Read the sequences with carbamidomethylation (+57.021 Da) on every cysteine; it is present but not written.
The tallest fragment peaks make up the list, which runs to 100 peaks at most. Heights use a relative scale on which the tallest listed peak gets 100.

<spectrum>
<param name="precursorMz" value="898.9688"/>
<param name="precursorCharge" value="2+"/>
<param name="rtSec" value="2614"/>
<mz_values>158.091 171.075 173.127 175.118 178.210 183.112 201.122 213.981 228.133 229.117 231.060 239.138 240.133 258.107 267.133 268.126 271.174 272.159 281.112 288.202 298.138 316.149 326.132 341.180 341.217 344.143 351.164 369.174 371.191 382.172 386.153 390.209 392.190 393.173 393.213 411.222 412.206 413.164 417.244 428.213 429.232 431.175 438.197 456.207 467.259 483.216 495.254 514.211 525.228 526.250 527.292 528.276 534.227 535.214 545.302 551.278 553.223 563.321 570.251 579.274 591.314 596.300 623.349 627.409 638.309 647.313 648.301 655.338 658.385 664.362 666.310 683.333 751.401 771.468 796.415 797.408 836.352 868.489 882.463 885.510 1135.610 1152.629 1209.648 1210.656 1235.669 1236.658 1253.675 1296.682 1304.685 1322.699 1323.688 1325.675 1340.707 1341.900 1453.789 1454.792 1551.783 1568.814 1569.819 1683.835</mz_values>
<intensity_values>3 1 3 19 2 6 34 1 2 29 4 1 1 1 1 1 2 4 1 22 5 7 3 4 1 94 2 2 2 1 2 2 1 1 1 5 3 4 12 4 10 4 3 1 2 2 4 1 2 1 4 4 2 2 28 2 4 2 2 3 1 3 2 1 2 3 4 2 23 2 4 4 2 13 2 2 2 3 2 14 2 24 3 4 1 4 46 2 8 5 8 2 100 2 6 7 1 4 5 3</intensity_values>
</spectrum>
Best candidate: LDDISTD(-h2o)GLNLIQEIR
Confidence: 0.85
Runners-up: nothing close
Chemical formula: C77H129N21O28
Error: -4.8 ppm
Explained intensity: 78%
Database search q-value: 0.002
Order not fixed by the main ion series: D7-L9
Matched peaks: 175.118 y1; 288.202 y2; 417.244 y3; 545.302 y4; 658.385 y5; 771.468 y6; 885.510 y7; 1152.629 y10; 1253.675 y11; 1340.707 y12; 1453.789 y13; 1568.814 y14; 1683.835 y15; 229.117 b2; 344.143 b3; 158.091 y1-NH3; 271.174 y2-NH3; 527.292 y4-H2O; 528.276 y4-NH3; 868.489 y7-NH3; 1135.610 y10-NH3; 1235.669 y11-H2O; 1236.658 y11-NH3; 1322.699 y12-H2O; 1323.688 y12-NH3; 1551.783 y14-NH3; 326.132 b3-H2O; 526.250 b5-H2O; 201.122 a2; 316.149 a3; 228.133 internal LN; 231.060 internal DD; 258.107 internal QE; 268.126 internal D(-h2o)GL; 341.217 internal LNL; 369.174 internal TD(-h2o)GL; 371.191 internal IQE; 382.172 internal D(-h2o)GLN; 431.175 internal DDIS; 1454.792 y13 13C; 1569.819 y14 13C

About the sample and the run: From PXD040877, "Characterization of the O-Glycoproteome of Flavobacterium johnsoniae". The sample material stems from Flavobacterium johnsoniae UW101. Sample conditions: strain: UW101; material: soluble fraction; extract: SDS-PAGE gel bands, trypsin digest. The peptides come from proteins digested with trypsin. Instrument: Orbitrap Fusion Lumos.